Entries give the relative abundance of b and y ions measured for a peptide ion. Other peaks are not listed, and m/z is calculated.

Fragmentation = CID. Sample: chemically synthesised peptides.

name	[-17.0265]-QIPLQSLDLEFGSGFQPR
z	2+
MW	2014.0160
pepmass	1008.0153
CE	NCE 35
* 322.176(0.01) b3
* 400.230(0.17) y3
* 435.260(0.01) b4
* 512.746(0.02) y9^2
* 547.299(0.07) y4
* 563.319(0.08) b5
* 569.288(0.01) y10^2
* 604.320(0.25) y5
* 650.351(0.04) b6
* 683.344(0.04) y12^2
* 691.352(0.15) y6
* 726.859(0.01) y13^2
* 748.374(0.37) y7
* 763.435(0.08) b7
* 790.889(0.11) y14^2
* 847.431(0.17) y15^2
* 878.462(0.47) b8
* 895.442(1.00) y8
* 952.499(0.05) y17^2
* 991.546(0.20) b9
* 1024.485(0.24) y9
* 1120.589(0.30) b10
* 1137.569(0.10) y10
* 1252.596(0.18) y11
* 1267.657(0.17) b11
* 1324.678(0.09) b12
* 1365.680(0.06) y12
* 1411.710(0.29) b13
* 1452.712(0.10) y13
* 1468.732(0.03) b14
* 1580.770(0.01) y14
* 1615.800(0.28) b15
* 1743.859(0.15) b16
* 1840.912(0.01) b17

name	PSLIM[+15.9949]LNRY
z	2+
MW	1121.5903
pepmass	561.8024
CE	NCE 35
* 182.081(0.01) y1
* 185.092(0.10) b2
* 298.176(0.31) b3
* 338.182(0.12) y2
* 356.676(0.02) y5^2
* 411.260(0.19) b4
* 413.218(0.05) y6^2
* 452.225(0.33) y3
* 469.760(0.12) y7^2
* 471.266(0.62) b8^2
* 513.276(0.37) y8^2
* 565.309(0.07) y4
* 671.380(0.11) b6
* 712.345(1.00) y5
* 785.423(0.06) b7
* 825.429(0.65) y6
* 938.513(0.44) y7
* 941.524(0.02) b8
* 1025.545(0.26) y8

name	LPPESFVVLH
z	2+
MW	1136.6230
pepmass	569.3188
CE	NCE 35
* 211.144(0.10) b2
* 269.161(0.02) y2
* 368.229(0.02) y3
* 437.239(0.01) b4
* 464.250(0.29) y8^2
* 467.298(0.01) y4
* 512.777(1.00) y9^2
* 524.271(0.01) b5
* 614.366(0.02) y5
* 701.398(0.04) y6
* 770.408(0.02) b7
* 830.441(0.02) y7
* 869.477(0.03) b8
* 927.493(0.87) y8
* 982.561(0.06) b9

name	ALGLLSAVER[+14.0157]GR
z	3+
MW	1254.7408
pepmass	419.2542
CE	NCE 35
* 185.128(0.08) b2
* 242.150(0.01) b3
* 355.234(0.03) b4
* 394.722(0.04) y7^2
* 451.264(0.14) y8^2
* 468.318(0.01) b5
* 507.806(0.03) y9^2
* 536.317(1.00) y10^2
* 592.859(0.02) y11^2

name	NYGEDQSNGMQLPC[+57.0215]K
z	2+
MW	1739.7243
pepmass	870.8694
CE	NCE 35
* 278.114(0.02) b2
* 307.143(0.11) y2
* 335.135(0.04) b3
* 404.196(1.00) y3
* 464.178(0.04) b4
* 474.225(0.08) y8^2
* 517.280(0.24) y4
* 517.742(0.13) y9^2
* 579.205(0.14) b5
* 581.771(0.14) y10^2
* 639.284(0.05) y11^2
* 645.339(0.32) y5
* 703.806(0.06) y12^2
* 707.263(0.15) b6
* 732.316(0.02) y13^2
* 776.379(0.09) y6
* 794.295(0.01) b7
* 813.848(0.14) y14^2
* 833.401(0.18) y7
* 947.444(0.13) y8
* 1034.476(0.20) y9
* 1096.400(0.04) b10
* 1162.534(0.14) y10
* 1224.459(0.26) b11
* 1277.561(0.25) y11
* 1337.543(0.59) b12
* 1406.604(0.05) y12
* 1463.625(0.12) y13
* 1594.626(0.05) b14